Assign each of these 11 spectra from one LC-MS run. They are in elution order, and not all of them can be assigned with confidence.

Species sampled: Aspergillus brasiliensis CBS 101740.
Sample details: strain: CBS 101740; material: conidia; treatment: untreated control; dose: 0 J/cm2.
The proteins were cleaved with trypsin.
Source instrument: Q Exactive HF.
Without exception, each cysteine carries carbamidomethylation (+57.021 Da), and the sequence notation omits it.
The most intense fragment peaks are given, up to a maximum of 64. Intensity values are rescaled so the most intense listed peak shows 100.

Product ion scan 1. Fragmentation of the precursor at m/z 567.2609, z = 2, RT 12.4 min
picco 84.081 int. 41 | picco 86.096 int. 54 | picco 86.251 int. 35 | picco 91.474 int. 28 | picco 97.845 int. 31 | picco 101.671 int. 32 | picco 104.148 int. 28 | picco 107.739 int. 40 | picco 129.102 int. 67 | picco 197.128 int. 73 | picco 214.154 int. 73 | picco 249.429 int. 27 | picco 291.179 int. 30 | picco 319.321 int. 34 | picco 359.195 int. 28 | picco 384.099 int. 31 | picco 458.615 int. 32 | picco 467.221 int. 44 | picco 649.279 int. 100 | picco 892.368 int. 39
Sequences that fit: {"QIGADPEM[+15.9949]EK": 0.60}
Matched peaks:
picco 84.081 int. 41 "Imm-K-NH3" | picco 86.096 int. 54 "Imm-L/I" | picco 86.251 int. 35 "none" | picco 91.474 int. 28 "none" | picco 97.845 int. 31 "none" | picco 101.671 int. 32 "none" | picco 104.148 int. 28 "none" | picco 107.739 int. 40 "none" | picco 129.102 int. 67 "y1-H2O+" | picco 197.128 int. 73 "none" | picco 214.154 int. 73 "a2+" | picco 249.429 int. 27 "none" | picco 291.179 int. 30 "none" | picco 319.321 int. 34 "none" | picco 359.195 int. 28 "y3-CH4SO+" | picco 384.099 int. 31 "none" | picco 458.615 int. 32 "none" | picco 467.221 int. 44 "b5-H2O+" | picco 649.279 int. 100 "y5+" | picco 892.368 int. 39 "y8+"

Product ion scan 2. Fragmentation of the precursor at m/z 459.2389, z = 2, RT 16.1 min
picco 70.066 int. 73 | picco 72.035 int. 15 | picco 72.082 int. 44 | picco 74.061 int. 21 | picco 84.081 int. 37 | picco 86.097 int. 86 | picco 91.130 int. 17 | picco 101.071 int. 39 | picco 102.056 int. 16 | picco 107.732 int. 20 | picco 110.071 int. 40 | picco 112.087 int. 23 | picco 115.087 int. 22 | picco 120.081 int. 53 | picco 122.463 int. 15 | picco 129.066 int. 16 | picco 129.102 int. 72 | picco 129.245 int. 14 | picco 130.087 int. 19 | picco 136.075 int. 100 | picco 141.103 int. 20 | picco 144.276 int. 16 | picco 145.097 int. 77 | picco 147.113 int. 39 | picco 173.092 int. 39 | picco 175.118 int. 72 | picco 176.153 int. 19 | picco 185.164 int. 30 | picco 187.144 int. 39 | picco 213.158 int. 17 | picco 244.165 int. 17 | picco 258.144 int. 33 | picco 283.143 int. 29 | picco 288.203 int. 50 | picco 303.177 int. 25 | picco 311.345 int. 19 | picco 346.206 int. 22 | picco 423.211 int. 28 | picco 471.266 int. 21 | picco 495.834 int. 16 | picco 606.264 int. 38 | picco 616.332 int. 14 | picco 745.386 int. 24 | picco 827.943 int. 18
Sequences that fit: {"TAENVDLR": 0.65}
Matched peaks:
picco 70.066 int. 73 "none" | picco 72.035 int. 15 "none" | picco 72.082 int. 44 "Imm-V" | picco 74.061 int. 21 "a1+" | picco 84.081 int. 37 "none" | picco 86.097 int. 86 "Imm-L/I" | picco 91.130 int. 17 "none" | picco 101.071 int. 39 "none" | picco 102.056 int. 16 "Imm-E" | picco 107.732 int. 20 "none" | picco 110.071 int. 40 "none" | picco 112.087 int. 23 "Imm-R-NH3" | picco 115.087 int. 22 "none" | picco 120.081 int. 53 "none" | picco 122.463 int. 15 "none" | picco 129.066 int. 16 "none" | picco 129.102 int. 72 "none" | picco 129.245 int. 14 "none" | picco 130.087 int. 19 "none" | picco 136.075 int. 100 "none" | picco 141.103 int. 20 "none" | picco 144.276 int. 16 "none" | picco 145.097 int. 77 "a2+" | picco 147.113 int. 39 "none" | picco 173.092 int. 39 "b2+" | picco 175.118 int. 72 "y1+" | picco 176.153 int. 19 "none" | picco 185.164 int. 30 "none" | picco 187.144 int. 39 "none" | picco 213.158 int. 17 "none" | picco 244.165 int. 17 "none" | picco 258.144 int. 33 "none" | picco 283.143 int. 29 "none" | picco 288.203 int. 50 "y2+" | picco 303.177 int. 25 "none" | picco 311.345 int. 19 "none" | picco 346.206 int. 22 "none" | picco 423.211 int. 28 "none" | picco 471.266 int. 21 "none" | picco 495.834 int. 16 "none" | picco 606.264 int. 38 "none" | picco 616.332 int. 14 "y5+" | picco 745.386 int. 24 "y6+" | picco 827.943 int. 18 "none"

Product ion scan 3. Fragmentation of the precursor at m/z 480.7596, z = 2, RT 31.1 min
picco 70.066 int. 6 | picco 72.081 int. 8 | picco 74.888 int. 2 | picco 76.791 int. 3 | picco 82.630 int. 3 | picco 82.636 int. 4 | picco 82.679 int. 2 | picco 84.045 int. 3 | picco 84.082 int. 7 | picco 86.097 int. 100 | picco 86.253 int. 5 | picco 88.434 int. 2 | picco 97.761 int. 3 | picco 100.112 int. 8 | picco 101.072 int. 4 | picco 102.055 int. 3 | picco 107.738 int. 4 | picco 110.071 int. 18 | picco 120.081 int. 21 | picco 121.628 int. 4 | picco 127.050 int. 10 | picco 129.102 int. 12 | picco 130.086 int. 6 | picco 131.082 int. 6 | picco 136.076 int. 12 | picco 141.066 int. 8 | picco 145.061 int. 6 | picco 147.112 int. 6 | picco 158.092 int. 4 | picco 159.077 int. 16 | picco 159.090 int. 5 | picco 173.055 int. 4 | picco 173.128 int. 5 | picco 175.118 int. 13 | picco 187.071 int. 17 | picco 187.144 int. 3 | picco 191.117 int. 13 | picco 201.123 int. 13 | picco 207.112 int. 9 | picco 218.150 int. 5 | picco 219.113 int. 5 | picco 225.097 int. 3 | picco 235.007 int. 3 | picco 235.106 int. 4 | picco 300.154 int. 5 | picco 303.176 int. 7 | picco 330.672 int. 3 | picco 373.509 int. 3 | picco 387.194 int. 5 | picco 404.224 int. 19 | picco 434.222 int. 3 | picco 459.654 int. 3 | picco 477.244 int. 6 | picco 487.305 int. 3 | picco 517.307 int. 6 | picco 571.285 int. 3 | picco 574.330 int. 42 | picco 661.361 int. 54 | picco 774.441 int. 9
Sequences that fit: {"ADIRASAEK": 0.25}
Matched peaks:
picco 70.066 int. 6 "none" | picco 72.081 int. 8 "none" | picco 74.888 int. 2 "none" | picco 76.791 int. 3 "none" | picco 82.630 int. 3 "none" | picco 82.636 int. 4 "none" | picco 82.679 int. 2 "none" | picco 84.045 int. 3 "Imm-E-H2O" | picco 84.082 int. 7 "Imm-K-NH3" | picco 86.097 int. 100 "Imm-L/I" | picco 86.253 int. 5 "none" | picco 88.434 int. 2 "none" | picco 97.761 int. 3 "none" | picco 100.112 int. 8 "none" | picco 101.072 int. 4 "none" | picco 102.055 int. 3 "Imm-E" | picco 107.738 int. 4 "none" | picco 110.071 int. 18 "none" | picco 120.081 int. 21 "none" | picco 121.628 int. 4 "none" | picco 127.050 int. 10 "none" | picco 129.102 int. 12 "y1-H2O+" | picco 130.086 int. 6 "y1-NH3+" | picco 131.082 int. 6 "none" | picco 136.076 int. 12 "none" | picco 141.066 int. 8 "none" | picco 145.061 int. 6 "none" | picco 147.112 int. 6 "y1+" | picco 158.092 int. 4 "none" | picco 159.077 int. 16 "a2+" | picco 159.090 int. 5 "none" | picco 173.055 int. 4 "none" | picco 173.128 int. 5 "none" | picco 175.118 int. 13 "none" | picco 187.071 int. 17 "b2+" | picco 187.144 int. 3 "none" | picco 191.117 int. 13 "none" | picco 201.123 int. 13 "none" | picco 207.112 int. 9 "none" | picco 218.150 int. 5 "none" | picco 219.113 int. 5 "none" | picco 225.097 int. 3 "none" | picco 235.007 int. 3 "none" | picco 235.106 int. 4 "none" | picco 300.154 int. 5 "b3+" | picco 303.176 int. 7 "none" | picco 330.672 int. 3 "none" | picco 373.509 int. 3 "none" | picco 387.194 int. 5 "none" | picco 404.224 int. 19 "none" | picco 434.222 int. 3 "y4+" | picco 459.654 int. 3 "none" | picco 477.244 int. 6 "none" | picco 487.305 int. 3 "none" | picco 517.307 int. 6 "none" | picco 571.285 int. 3 "none" | picco 574.330 int. 42 "none" | picco 661.361 int. 54 "y6+" | picco 774.441 int. 9 "y7+"

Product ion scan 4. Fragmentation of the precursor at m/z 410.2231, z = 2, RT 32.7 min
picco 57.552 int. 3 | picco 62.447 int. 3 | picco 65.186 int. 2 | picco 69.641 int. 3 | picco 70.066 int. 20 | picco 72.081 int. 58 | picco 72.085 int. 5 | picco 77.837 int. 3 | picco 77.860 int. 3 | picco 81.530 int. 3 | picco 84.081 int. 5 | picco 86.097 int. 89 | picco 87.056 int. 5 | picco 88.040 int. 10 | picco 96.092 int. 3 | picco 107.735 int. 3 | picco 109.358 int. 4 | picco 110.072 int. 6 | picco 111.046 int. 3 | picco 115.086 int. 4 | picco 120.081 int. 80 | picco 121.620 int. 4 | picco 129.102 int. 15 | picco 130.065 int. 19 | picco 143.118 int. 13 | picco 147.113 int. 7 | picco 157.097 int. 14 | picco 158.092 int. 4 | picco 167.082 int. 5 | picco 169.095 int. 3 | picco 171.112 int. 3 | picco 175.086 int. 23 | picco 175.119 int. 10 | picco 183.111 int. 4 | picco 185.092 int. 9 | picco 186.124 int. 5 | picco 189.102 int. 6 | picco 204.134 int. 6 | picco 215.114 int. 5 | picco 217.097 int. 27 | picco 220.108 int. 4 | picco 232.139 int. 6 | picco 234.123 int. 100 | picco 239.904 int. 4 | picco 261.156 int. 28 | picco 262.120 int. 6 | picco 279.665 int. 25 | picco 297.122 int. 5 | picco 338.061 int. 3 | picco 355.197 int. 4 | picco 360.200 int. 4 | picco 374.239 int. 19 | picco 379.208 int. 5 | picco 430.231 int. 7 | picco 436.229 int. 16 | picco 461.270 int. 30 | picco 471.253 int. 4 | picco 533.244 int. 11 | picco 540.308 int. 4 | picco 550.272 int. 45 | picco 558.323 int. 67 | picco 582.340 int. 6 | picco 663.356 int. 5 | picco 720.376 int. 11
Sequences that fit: {"NFPSLGGK": 0.90}
PTMs: none | Chemical formula: C37H58N10O11 | Cleavages seen: 6 of 7 | Order taken from the database: N1-F2
Matched peaks:
picco 57.552 int. 3 "none" | picco 62.447 int. 3 "none" | picco 65.186 int. 2 "none" | picco 69.641 int. 3 "none" | picco 70.066 int. 20 "Imm-P" | picco 72.081 int. 58 "none" | picco 72.085 int. 5 "none" | picco 77.837 int. 3 "none" | picco 77.860 int. 3 "none" | picco 81.530 int. 3 "none" | picco 84.081 int. 5 "Imm-K-NH3" | picco 86.097 int. 89 "Imm-L/I" | picco 87.056 int. 5 "a1+" | picco 88.040 int. 10 "none" | picco 96.092 int. 3 "none" | picco 107.735 int. 3 "none" | picco 109.358 int. 4 "none" | picco 110.072 int. 6 "none" | picco 111.046 int. 3 "none" | picco 115.086 int. 4 "none" | picco 120.081 int. 80 "Imm-F" | picco 121.620 int. 4 "none" | picco 129.102 int. 15 "y1-H2O+" | picco 130.065 int. 19 "none" | picco 143.118 int. 13 "internal LG-CO" | picco 147.113 int. 7 "y1+" | picco 157.097 int. 14 "none" | picco 158.092 int. 4 "none" | picco 167.082 int. 5 "internal PS-H2O" | picco 169.095 int. 3 "none" | picco 171.112 int. 3 "internal LG" | picco 175.086 int. 23 "none" | picco 175.119 int. 10 "none" | picco 183.111 int. 4 "none" | picco 185.092 int. 9 "internal PS" | picco 186.124 int. 5 "y2-H2O+" | picco 189.102 int. 6 "none" | picco 204.134 int. 6 "y2+" | picco 215.114 int. 5 "none" | picco 217.097 int. 27 "none" | picco 220.108 int. 4 "none" | picco 232.139 int. 6 "none" | picco 234.123 int. 100 "a2+" | picco 239.904 int. 4 "none" | picco 261.156 int. 28 "y3+" | picco 262.120 int. 6 "b2+" | picco 279.665 int. 25 "y6++" | picco 297.122 int. 5 "none" | picco 338.061 int. 3 "none" | picco 355.197 int. 4 "internal PSLG" | picco 360.200 int. 4 "none" | picco 374.239 int. 19 "y4+" | picco 379.208 int. 5 "none" | picco 430.231 int. 7 "none" | picco 436.229 int. 16 "none" | picco 461.270 int. 30 "y5+" | picco 471.253 int. 4 "none" | picco 533.244 int. 11 "none" | picco 540.308 int. 4 "y6-H2O+" | picco 550.272 int. 45 "none" | picco 558.323 int. 67 "y6+" | picco 582.340 int. 6 "none" | picco 663.356 int. 5 "none" | picco 720.376 int. 11 "none"
Likely interfering peptide: VGINGFGR, charge 2, m/z 410.23; its peaks: b2+ (157.10); y1+ (175.12); y2+ (232.14); y3+ (379.21); y4+ (436.23); y5+ (550.27); y6+ (663.36); y7+ (720.38)

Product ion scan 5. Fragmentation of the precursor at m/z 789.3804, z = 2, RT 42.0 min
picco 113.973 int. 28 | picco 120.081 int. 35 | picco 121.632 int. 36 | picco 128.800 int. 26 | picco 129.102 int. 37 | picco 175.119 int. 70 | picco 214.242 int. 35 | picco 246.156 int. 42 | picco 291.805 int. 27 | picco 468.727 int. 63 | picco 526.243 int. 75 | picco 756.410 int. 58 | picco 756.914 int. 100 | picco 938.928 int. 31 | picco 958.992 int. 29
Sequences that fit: unknown

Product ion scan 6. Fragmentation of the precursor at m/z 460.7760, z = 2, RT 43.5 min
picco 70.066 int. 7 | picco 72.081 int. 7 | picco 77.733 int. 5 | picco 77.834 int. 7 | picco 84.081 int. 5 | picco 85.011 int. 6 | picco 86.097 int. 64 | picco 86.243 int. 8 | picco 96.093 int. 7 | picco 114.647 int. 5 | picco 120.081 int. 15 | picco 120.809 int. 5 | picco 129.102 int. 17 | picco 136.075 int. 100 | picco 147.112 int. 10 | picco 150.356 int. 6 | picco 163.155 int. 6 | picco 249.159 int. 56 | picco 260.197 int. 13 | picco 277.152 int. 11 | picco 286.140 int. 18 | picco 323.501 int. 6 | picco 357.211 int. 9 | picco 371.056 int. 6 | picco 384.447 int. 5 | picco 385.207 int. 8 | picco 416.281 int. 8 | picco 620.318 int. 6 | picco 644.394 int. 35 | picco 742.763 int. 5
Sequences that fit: {"YIVEGVLK": 0.65}
Matched peaks:
picco 70.066 int. 7 "none" | picco 72.081 int. 7 "Imm-V" | picco 77.733 int. 5 "none" | picco 77.834 int. 7 "none" | picco 84.081 int. 5 "Imm-K-NH3" | picco 85.011 int. 6 "none" | picco 86.097 int. 64 "Imm-L/I" | picco 86.243 int. 8 "none" | picco 96.093 int. 7 "none" | picco 114.647 int. 5 "none" | picco 120.081 int. 15 "none" | picco 120.809 int. 5 "none" | picco 129.102 int. 17 "y1-H2O+" | picco 136.075 int. 100 "Imm-Y" | picco 147.112 int. 10 "y1+" | picco 150.356 int. 6 "none" | picco 163.155 int. 6 "none" | picco 249.159 int. 56 "a2+" | picco 260.197 int. 13 "y2+" | picco 277.152 int. 11 "b2+" | picco 286.140 int. 18 "internal VEG" | picco 323.501 int. 6 "none" | picco 357.211 int. 9 "none" | picco 371.056 int. 6 "none" | picco 384.447 int. 5 "none" | picco 385.207 int. 8 "internal VEGV" | picco 416.281 int. 8 "y4+" | picco 620.318 int. 6 "none" | picco 644.394 int. 35 "y6+" | picco 742.763 int. 5 "none"

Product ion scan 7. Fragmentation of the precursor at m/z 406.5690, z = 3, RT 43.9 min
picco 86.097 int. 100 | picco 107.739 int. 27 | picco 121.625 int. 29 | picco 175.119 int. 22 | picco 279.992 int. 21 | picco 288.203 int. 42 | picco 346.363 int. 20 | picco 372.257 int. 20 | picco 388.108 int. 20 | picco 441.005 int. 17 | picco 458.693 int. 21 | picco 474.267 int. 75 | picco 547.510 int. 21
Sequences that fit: {"M[+15.9949]LKLEIGEIR": 0.75}
Matched peaks:
picco 86.097 int. 100 "Imm-L/I" | picco 107.739 int. 27 "none" | picco 121.625 int. 29 "none" | picco 175.119 int. 22 "y1+" | picco 279.992 int. 21 "none" | picco 288.203 int. 42 "y2+" | picco 346.363 int. 20 "none" | picco 372.257 int. 20 "none" | picco 388.108 int. 20 "none" | picco 441.005 int. 17 "none" | picco 458.693 int. 21 "none" | picco 474.267 int. 75 "y4+" | picco 547.510 int. 21 "none"

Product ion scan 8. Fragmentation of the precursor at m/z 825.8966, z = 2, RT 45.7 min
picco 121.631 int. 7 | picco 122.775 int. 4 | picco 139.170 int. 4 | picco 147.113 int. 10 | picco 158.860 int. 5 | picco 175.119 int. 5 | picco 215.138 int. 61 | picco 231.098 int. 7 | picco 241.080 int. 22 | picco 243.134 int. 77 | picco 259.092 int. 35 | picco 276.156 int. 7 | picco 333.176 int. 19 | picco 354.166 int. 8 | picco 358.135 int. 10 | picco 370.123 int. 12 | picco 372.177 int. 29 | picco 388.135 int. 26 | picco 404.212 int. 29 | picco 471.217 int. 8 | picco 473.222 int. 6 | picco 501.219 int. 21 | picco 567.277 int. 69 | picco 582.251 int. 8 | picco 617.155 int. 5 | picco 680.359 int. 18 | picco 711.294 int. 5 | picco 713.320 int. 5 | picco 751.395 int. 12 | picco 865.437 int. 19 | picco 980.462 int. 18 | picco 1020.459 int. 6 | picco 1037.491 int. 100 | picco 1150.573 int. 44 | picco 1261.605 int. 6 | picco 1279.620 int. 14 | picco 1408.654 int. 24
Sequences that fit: not identified

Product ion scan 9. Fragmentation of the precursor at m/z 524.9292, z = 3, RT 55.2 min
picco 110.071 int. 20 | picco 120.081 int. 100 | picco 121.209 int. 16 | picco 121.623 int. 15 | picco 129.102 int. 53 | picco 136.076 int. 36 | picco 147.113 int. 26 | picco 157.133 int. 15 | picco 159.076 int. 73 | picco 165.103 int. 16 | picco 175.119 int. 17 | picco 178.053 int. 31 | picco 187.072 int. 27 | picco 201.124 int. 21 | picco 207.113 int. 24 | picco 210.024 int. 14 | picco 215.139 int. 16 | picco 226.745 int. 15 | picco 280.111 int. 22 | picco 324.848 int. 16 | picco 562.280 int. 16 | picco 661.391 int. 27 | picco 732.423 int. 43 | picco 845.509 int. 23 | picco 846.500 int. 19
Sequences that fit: {"DASFCFLAGSKLEK": 0.90}
PTMs: only the fixed ones | Chemical formula: C70H109N17O22S | Cleavages seen: 5 of 13 | Order taken from the database: D1-A2, S3-F6, G9-E13
Matched peaks:
picco 110.071 int. 20 "none" | picco 120.081 int. 100 "Imm-F" | picco 121.209 int. 16 "none" | picco 121.623 int. 15 "none" | picco 129.102 int. 53 "y1-H2O+" | picco 136.076 int. 36 "none" | picco 147.113 int. 26 "y1+" | picco 157.133 int. 15 "none" | picco 159.076 int. 73 "a2+" | picco 165.103 int. 16 "none" | picco 175.119 int. 17 "none" | picco 178.053 int. 31 "none" | picco 187.072 int. 27 "b2+" | picco 201.124 int. 21 "none" | picco 207.113 int. 24 "none" | picco 210.024 int. 14 "none" | picco 215.139 int. 16 "none" | picco 226.745 int. 15 "none" | picco 280.111 int. 22 "none" | picco 324.848 int. 16 "none" | picco 562.280 int. 16 "none" | picco 661.391 int. 27 "y6+" | picco 732.423 int. 43 "y7+" | picco 845.509 int. 23 "y8+" | picco 846.500 int. 19 "none"

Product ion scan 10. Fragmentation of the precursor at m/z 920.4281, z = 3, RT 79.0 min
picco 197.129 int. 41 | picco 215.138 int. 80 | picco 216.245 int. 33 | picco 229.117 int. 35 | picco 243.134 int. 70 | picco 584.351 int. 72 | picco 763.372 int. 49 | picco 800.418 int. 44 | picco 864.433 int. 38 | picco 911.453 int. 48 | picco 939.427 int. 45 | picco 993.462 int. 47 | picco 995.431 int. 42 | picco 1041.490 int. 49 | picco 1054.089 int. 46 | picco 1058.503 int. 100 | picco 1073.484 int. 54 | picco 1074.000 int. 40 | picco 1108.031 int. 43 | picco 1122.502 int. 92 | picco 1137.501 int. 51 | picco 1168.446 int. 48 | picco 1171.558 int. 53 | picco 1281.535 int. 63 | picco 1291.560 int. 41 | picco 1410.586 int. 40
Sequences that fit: unknown

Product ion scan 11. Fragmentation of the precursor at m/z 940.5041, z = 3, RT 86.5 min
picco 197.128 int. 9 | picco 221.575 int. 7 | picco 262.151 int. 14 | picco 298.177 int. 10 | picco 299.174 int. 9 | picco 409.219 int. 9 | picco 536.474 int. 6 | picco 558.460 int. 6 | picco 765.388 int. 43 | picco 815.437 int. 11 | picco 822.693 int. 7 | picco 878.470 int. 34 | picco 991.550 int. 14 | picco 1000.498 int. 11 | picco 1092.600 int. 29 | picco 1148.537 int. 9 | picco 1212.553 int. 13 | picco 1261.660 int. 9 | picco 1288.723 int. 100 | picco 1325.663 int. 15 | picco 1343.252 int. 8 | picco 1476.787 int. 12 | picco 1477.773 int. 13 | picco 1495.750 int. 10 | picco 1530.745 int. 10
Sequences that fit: no reliable match